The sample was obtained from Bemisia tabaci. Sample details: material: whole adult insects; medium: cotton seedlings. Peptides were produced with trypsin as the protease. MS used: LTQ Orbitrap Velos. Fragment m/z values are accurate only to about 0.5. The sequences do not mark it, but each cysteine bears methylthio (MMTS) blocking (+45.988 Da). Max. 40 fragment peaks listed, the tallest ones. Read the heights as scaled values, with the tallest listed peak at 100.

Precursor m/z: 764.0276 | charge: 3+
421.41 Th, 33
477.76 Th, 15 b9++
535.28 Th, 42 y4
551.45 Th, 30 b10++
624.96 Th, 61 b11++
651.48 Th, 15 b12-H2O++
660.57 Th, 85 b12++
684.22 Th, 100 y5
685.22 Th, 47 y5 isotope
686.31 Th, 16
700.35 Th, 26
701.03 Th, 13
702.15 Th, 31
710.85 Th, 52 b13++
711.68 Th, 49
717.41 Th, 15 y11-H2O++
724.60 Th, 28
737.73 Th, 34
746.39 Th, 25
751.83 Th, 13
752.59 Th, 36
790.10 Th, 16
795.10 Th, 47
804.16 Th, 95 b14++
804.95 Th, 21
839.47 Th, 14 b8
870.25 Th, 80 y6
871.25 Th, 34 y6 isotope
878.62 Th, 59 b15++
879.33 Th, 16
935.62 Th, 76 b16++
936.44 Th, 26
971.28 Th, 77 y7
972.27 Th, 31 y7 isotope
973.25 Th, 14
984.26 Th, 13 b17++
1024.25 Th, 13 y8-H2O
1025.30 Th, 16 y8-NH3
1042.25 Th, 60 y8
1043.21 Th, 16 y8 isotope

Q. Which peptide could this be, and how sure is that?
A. SSKKPVIVDFFATWCNPCR
Chance of being right: 0.99
Close rivals: none in contention

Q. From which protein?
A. Thioredoxin domain-containing protein (BEMITA_LOCUS9605, A0A9P0AHP4), residues 46 to 64.

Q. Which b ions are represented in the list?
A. b8, b9, b10, b11, b12, b13, b14, b15, b16 and b17.

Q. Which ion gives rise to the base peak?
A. The peak at m/z 684.22 is the ion y5, which here means the last 5 residues (CNPCR), charge 1+.

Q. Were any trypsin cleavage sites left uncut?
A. 1, located after K3.